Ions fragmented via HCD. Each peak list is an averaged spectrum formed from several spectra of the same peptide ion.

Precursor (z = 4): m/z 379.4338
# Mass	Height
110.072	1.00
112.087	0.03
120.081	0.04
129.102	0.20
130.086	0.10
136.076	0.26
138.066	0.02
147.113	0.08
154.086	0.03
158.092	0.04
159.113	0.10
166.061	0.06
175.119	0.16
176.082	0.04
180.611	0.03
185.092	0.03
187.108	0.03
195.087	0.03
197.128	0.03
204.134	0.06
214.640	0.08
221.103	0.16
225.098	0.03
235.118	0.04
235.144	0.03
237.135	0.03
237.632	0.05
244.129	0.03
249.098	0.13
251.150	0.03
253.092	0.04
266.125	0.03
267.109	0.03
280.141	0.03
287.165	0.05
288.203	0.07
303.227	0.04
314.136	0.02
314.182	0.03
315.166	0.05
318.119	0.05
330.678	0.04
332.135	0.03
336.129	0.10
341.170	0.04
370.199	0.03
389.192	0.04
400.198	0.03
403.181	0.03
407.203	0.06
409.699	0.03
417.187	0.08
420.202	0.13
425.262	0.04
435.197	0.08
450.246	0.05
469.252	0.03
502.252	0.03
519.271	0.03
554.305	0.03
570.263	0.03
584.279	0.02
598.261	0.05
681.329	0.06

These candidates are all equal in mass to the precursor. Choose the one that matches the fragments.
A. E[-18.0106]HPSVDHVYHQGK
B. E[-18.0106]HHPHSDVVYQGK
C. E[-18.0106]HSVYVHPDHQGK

Answer C: E[-18.0106]HSVYVHPDHQGK. Matched b and y ions by option: 4 for A, 3 for B and 11 for C.

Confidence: confident
Explained peaks:
- 110.07: Imm-H
- 136.08: Imm-Y
- 129.10: y1-H2O
- 221.10: a2
- 249.10: b2
- 130.09: y1-NH3
- 336.13: b3
- 147.11: y1
- 417.19: b4-H2O
- 435.20: b4
- 681.33: y6
- 407.20: a4
- 204.13: y2
- 315.17: y3-NH3
- 598.26: b5
- 318.12: b3-H2O
- 341.17: y6++
- 253.09: internal-DH
- 235.12: internal-HP
- 237.14: internal-VH
- 469.25: y4
- 400.20: internal-YVH
- 187.11: y2-NH3
- 314.18: y3-H2O
- 409.70: y7++
- 225.10: internal-HS
- 570.26: a5
- 266.13: internal-HQ
- 584.28: y5